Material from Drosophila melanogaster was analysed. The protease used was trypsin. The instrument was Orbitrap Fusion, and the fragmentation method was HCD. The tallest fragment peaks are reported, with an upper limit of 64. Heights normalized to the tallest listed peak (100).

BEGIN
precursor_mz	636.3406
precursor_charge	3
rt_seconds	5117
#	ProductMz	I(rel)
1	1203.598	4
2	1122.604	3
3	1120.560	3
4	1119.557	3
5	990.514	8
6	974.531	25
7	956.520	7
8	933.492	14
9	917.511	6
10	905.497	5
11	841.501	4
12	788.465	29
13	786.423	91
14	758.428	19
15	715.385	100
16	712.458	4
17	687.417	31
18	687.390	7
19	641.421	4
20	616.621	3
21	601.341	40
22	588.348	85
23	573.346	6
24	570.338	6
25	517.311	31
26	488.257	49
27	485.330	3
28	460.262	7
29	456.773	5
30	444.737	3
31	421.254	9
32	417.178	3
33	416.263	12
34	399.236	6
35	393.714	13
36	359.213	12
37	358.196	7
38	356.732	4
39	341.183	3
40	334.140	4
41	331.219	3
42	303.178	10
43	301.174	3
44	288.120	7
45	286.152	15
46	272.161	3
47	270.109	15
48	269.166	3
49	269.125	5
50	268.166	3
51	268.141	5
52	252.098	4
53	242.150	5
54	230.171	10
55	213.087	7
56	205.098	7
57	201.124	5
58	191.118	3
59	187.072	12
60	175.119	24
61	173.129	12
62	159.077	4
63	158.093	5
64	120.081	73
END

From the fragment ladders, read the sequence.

A neutral mass of 1906.000 Da follows from the precursor at m/z 636.3406 with charge 3+.

With water plus a proton (19.018) as the starting point, the y ladder from the C-terminus reads:
y1 175.119: +156.101 = R
y2 303.178: +128.059 = Q
y3 416.263: +113.085 = L/I
y4 517.311: +101.048 = T
y5 588.348: +71.037 = A
y6 687.417: +99.069 = V
y7 788.465: +101.048 = T
y8 917.511: +129.046 = E
y9 974.531: +57.020 = G
Beyond the last y ion, up to the whole peptide (MH+): 932.48 = residues not identified by this step

b ions in order from the N-terminus, measured from a proton (1.007):
b1 359.213: +358.206 = E with the terminal +229.16
b2 488.257: +129.044 = E
b3 601.341: +113.084 = L/I
b4 715.385: +114.044 = N
b5 786.423: +71.038 = A
b6 933.492: +147.069 = F
b7 990.514: +57.022 = G
b8 1119.557: +129.043 = E

matched_peptide = (+229.16)-EELNAFGETVATLQR; calculated_mass = 1906.000 Da. The steps do not tell L from I, so the letters chosen there are not shown by the ladders.

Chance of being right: 0.99
What each peak is:
y1 175.12
y2 303.18
y3 416.26
y4 517.31
y5 588.35
y6 687.42
y7 788.47
y8 917.51
y9 974.53
b1 359.21
b2 488.26
b3 601.34
b4 715.39
b5 786.42
b6 933.49
b7 990.51
b8 1119.56
y1-NH3 158.09
y2-NH3 286.15
y3-NH3 399.24
y5-H2O 570.34
y9-H2O 956.52
a1 331.22
a2 460.26
a3 573.35
a4 687.39
a5 758.43
a6 905.50
int(GE-CO) 159.08
int(TV-CO) 173.13
int(GE) 187.07
int(TV) 201.12
int(FG) 205.10
int(LQ) 242.15
int(GET-H2O) 270.11
int(TVA) 272.16
int(GET) 288.12
int(FGE) 334.14
imm. F 120.08
cleaved tag 230.17
b8 M+1 1120.56